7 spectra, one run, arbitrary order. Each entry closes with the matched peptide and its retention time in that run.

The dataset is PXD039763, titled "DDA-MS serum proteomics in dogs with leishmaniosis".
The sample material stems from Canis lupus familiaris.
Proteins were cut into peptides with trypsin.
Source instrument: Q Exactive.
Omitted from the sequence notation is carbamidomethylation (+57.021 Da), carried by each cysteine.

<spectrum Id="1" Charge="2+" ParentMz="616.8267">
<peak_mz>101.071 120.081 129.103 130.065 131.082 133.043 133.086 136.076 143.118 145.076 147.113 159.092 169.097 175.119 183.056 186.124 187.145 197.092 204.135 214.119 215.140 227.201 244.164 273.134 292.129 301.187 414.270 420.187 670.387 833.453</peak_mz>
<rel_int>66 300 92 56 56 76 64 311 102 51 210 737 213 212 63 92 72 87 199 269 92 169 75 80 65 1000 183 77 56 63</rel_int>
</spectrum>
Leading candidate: VNWYQQLPGK, near certain, 99%
Interpreted peaks: 147.113: y1; 204.135: y2; 301.187: y3; 414.270: y4; 670.387: y6; 833.453: y7; 214.119: b2; 129.103: y1-H2O; 197.092: b2-NH3; 186.124: a2; 292.129: int. YQ; 420.187: int. YQQ; 101.071: imm Q; 136.076: imm Y; 159.092: imm W
Retention time: 99.3 min

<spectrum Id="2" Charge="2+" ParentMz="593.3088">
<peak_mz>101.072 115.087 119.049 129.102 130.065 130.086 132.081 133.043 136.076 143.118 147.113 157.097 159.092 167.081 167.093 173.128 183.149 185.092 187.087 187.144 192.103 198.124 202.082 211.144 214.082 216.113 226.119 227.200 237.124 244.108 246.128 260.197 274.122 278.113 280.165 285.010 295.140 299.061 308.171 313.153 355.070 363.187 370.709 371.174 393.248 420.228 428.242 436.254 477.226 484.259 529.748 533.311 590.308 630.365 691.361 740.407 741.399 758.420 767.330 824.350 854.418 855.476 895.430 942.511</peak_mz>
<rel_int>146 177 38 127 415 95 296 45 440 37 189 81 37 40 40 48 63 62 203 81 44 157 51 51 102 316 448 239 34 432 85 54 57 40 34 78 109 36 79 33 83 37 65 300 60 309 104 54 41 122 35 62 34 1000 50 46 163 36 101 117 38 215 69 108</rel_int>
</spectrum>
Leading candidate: GWSPQPICIK, near certain, 99%
Interpreted peaks: 147.113: y1; 260.197: y2; 420.228: y3; 533.311: y4; 630.365: y5; 758.420: y6; 855.476: y7; 428.242: y7++; 942.511: y8; 244.108: b2; 129.102: y1-H2O; 130.086: y1-NH3; 741.399: y6-NH3; 216.113: a2; 295.140: int. SPQ-H2O; 313.153: int. SPQ; 371.174: int. WSP; 436.254: int. PQPI; 484.259: int. PICI; 101.072: imm Q; 133.043: imm C(cam); 159.092: imm W
Retention time: 98.7 min

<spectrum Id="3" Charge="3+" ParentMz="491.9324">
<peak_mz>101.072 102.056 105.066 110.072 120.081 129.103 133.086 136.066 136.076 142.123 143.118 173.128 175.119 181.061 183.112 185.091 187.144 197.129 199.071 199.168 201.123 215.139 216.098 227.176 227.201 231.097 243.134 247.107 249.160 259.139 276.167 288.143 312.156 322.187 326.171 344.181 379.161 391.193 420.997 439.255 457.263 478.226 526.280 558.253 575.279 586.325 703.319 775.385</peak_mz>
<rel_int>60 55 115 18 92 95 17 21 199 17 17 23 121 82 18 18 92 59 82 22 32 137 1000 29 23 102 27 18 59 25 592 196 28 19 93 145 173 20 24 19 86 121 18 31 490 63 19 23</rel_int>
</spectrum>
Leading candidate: ITELLESLPSDTR, near certain, 99%
Interpreted peaks: 175.119: y1; 276.167: y2; 391.193: y3; 478.226: y4; 575.279: y5; 288.143: y5++; 775.385: y7; 215.139: b2; 344.181: b3; 457.263: b4; 259.139: y2-NH3; 558.253: y5-NH3; 197.129: b2-H2O; 326.171: b3-H2O; 439.255: b4-H2O; 187.144: a2; 173.128: int. SL-CO; 183.112: int. SL-H2O; 185.091: int. PS; 201.123: int. SL; 227.176: int. LL; 231.097: int. TE; 243.134: int. EL; 102.056: imm E
Retention time: 102.5 min

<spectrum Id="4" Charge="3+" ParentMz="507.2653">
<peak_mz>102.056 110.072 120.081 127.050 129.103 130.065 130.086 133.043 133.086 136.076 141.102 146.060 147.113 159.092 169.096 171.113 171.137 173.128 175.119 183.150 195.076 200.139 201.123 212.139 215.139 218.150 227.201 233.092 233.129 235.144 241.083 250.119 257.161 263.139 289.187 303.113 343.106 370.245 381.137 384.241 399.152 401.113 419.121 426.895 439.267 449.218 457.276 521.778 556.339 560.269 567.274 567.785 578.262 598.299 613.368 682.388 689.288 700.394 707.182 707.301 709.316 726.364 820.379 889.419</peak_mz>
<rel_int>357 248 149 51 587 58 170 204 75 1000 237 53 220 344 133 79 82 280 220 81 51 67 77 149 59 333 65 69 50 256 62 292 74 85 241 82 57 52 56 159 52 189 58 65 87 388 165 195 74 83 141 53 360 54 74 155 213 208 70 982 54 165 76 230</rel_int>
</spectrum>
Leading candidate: KQLSVGSIEECAAK, near certain, 99%
Interpreted peaks: 147.113: y1; 218.150: y2; 289.187: y3; 449.218: y4; 578.262: y5; 707.301: y6; 820.379: y7; 257.161: b2; 370.245: b3; 457.276: b4; 556.339: b5; 613.368: b6; 700.394: b7; 129.103: y1-H2O; 130.086: y1-NH3; 200.139: y2-H2O; 201.123: y2-NH3; 689.288: y6-H2O; 120.081: b2-H2O++; 439.267: b4-H2O; 682.388: b7-H2O; 303.113: int. CAA; 401.113: int. EEC-H2O; 419.121: int. EEC; 102.056: imm E; 133.043: imm C(cam)
Retention time: 103.6 min

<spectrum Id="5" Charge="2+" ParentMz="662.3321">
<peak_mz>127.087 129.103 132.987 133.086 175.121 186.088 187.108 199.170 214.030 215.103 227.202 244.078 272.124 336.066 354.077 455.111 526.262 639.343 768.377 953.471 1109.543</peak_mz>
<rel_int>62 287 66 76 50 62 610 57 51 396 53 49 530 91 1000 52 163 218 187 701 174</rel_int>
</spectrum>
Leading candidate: DVGVGQEITSYR, near certain, 99%
Interpreted peaks: 175.121: y1; 526.262: y4; 639.343: y5; 768.377: y6; 953.471: y8; 1109.543: y10; 215.103: b2; 272.124: b3; 187.108: a2; 186.088: int. GQ
Retention time: 84.1 min

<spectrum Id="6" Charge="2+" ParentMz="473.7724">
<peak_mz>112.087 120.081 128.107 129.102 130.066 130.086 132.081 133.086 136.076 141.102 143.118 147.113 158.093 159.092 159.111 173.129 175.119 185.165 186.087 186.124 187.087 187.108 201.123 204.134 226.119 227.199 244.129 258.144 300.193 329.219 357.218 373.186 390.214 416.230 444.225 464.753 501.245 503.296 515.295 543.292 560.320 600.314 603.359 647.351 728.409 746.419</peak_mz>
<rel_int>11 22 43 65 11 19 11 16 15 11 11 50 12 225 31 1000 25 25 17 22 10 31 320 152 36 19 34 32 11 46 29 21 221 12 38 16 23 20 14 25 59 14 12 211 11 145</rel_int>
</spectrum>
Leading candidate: SLVSGLWGK, near certain, 99%
Interpreted peaks: 147.113: y1; 204.134: y2; 390.214: y3; 503.296: y4; 560.320: y5; 647.351: y6; 746.419: y7; 201.123: b2; 300.193: b3; 129.102: y1-H2O; 130.086: y1-NH3; 186.124: y2-H2O; 187.108: y2-NH3; 373.186: y3-NH3; 543.292: y5-NH3; 728.409: y7-H2O; 173.129: a2; 226.119: int. VSG-H2O; 244.129: int. VSG; 258.144: int. SGL; 444.225: int. SGLW; 159.092: imm W
Retention time: 111.9 min

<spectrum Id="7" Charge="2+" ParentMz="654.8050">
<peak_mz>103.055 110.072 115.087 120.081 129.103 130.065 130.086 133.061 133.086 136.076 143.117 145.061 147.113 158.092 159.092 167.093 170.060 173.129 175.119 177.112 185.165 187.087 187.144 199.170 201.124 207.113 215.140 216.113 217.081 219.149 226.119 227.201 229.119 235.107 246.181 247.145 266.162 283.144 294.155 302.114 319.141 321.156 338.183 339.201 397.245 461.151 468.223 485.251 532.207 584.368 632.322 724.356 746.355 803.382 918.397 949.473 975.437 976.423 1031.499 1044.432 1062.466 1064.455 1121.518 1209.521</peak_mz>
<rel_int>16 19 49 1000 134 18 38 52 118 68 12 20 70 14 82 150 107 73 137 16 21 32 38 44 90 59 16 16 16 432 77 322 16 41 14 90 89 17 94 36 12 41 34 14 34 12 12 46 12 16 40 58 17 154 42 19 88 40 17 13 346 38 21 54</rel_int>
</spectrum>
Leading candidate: VFSGDGNFFYR, near certain, 99%
Interpreted peaks: 175.119: y1; 338.183: y2; 485.251: y3; 632.322: y4; 746.355: y5; 803.382: y6; 918.397: y7; 975.437: y8; 1062.466: y9; 1209.521: y10; 247.145: b2; 158.092: y1-NH3; 321.156: y2-NH3; 468.223: y3-NH3; 219.149: a2; 145.061: int. SG; 207.113: int. FS-CO; 235.107: int. FS; 319.141: int. GNF; 120.081: imm F; 136.076: imm Y
Retention time: 104.6 min